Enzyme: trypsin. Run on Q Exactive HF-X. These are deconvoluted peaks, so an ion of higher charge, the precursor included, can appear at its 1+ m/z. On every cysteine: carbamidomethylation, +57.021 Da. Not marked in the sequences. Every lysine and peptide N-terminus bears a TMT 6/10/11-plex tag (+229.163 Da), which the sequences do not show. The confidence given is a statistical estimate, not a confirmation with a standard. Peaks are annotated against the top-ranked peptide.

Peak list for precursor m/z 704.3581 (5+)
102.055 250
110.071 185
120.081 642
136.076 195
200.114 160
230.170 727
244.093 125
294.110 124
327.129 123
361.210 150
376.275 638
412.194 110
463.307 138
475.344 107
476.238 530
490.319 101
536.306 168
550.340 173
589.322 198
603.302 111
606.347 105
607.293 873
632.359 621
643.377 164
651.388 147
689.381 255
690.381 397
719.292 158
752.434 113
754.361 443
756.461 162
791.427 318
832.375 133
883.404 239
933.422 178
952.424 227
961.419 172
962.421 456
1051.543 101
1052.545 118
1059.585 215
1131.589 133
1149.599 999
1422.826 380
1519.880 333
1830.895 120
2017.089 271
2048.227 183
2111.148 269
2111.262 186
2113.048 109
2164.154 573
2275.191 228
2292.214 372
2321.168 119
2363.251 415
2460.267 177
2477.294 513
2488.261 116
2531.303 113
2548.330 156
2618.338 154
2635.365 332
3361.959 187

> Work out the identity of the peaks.
376.275 -> y1+ +K | 490.319 -> y2+ +N | 1059.585 -> y6+ | 2017.089 -> y12+ | 2164.154 -> y13+ +F | 2292.214 -> y14+ +Q | 2363.251 -> y15+ +A | 2477.294 -> y16+ +N | 2548.330 -> y17+ +A | 2635.365 -> y18+ +S | 607.293 -> b3+ +DFD | 754.361 -> b4+ +F | 883.404 -> b5+ +E | 2275.191 -> y14-NH3+ | 2460.267 -> y16-NH3+ | 2531.303 -> y17-NH3+ | 2618.338 -> y18-NH3+ | 952.424 -> b6-H2O+ | 102.055 -> imm. E | 110.071 -> imm. H | 120.081 -> imm. F | 230.170 -> intact tag

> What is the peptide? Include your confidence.
DFDFESANAQFNKEEIDREFHNK, confident

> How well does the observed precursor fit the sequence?
Error +0.6 ppm vs. calculated m/z 704.3576.

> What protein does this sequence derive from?
Protein LSM14 homolog A (LSM14A, Q8ND56), residues 295 to 317.

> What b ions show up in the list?
b3, b4 and b5.

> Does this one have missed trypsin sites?
The count is 2, after K13 and R18.